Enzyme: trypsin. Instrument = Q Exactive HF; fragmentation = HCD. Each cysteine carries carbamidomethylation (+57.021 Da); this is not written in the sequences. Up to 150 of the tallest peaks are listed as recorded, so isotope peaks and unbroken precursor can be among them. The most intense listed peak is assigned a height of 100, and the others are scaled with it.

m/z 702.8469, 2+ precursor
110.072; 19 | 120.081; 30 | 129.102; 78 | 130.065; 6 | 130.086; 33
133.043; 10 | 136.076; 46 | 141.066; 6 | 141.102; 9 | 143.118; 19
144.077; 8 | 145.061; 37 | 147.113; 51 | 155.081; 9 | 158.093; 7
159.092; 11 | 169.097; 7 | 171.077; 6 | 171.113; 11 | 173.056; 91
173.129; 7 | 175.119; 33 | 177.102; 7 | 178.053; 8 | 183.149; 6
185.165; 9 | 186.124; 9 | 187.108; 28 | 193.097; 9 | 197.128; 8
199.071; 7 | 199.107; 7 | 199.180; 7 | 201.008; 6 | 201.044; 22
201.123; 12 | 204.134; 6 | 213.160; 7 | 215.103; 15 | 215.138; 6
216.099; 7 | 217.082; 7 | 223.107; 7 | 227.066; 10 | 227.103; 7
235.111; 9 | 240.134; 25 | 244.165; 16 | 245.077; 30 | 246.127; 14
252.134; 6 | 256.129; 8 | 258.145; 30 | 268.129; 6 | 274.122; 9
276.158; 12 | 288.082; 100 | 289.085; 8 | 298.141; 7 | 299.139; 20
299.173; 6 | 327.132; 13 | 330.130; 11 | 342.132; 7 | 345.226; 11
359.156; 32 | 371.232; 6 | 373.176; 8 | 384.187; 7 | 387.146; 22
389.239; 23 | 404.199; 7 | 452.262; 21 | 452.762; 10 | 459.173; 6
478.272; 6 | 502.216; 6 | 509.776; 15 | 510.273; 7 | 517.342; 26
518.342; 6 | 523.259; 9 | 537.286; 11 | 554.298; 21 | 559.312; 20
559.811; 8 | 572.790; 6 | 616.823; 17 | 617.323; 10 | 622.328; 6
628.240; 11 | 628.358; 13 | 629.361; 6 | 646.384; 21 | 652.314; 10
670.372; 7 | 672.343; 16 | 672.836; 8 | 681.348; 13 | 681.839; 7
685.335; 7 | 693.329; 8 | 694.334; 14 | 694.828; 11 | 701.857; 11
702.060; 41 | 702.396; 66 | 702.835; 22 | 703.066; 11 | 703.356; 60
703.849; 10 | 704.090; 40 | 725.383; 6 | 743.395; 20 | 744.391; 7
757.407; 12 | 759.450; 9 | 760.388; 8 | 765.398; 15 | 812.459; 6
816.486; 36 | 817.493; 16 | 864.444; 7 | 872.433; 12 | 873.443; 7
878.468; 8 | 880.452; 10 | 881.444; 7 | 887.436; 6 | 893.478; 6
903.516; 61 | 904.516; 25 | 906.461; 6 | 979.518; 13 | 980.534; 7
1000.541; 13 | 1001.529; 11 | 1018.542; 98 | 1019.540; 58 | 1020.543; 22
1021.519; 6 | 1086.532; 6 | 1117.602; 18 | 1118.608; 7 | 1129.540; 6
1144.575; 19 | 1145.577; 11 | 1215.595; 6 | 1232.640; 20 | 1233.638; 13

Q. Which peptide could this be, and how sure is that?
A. [Carbamyl]-EDVDSGLEKLEK - 90%

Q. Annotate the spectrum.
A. 147.113 = y1, 276.158 = y2, 389.239 = y3, 517.342 = y4, 646.384 = y5, 816.486 = y7, 903.516 = y8, 452.262 = y8++, 1018.542 = y9, 509.776 = y9++, 1117.602 = y10, 559.312 = y10++, 1232.640 = y11, 616.823 = y11++, 173.056 = b1, 288.082 = b2, 387.146 = b3, 1129.540 = b10, 129.102 = y1-H2O, 130.086 = y1-NH3, 258.145 = y2-H2O, 371.232 = y3-H2O, 628.358 = y5-H2O, 1000.541 = y9-H2O, 1001.529 = y9-NH3, 1215.595 = y11-NH3, 145.061 = a1, 359.156 = a3, 694.334 = precursor-NH3++, 143.118 = internal-GL-CO, 171.113 = internal-GL, 187.108 = internal-DV-CO, 215.103 = internal-DV, 330.130 = internal-DVD, 289.085 = b2 isotope, 452.762 = y8++ isotope, 510.273 = y9++ isotope, 518.342 = y4 isotope, 559.811 = y10++ isotope, 617.323 = y11++ isotope, 629.361 = y5-H2O isotope, 817.493 = y7 isotope, 904.516 = y8 isotope, 1019.540 = y9 isotope, 1020.543 = y9 2nd isotope, 1118.608 = y10 isotope, 1233.638 = y11 isotope

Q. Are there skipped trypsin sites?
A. 1 altogether: after K9.

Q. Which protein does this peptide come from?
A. Uncharacterized protein (GEV33_008136, A0A8J6LB50), residues 128 to 139 (shared; other genes: 2).

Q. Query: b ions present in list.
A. b1, b2, b3 and b10.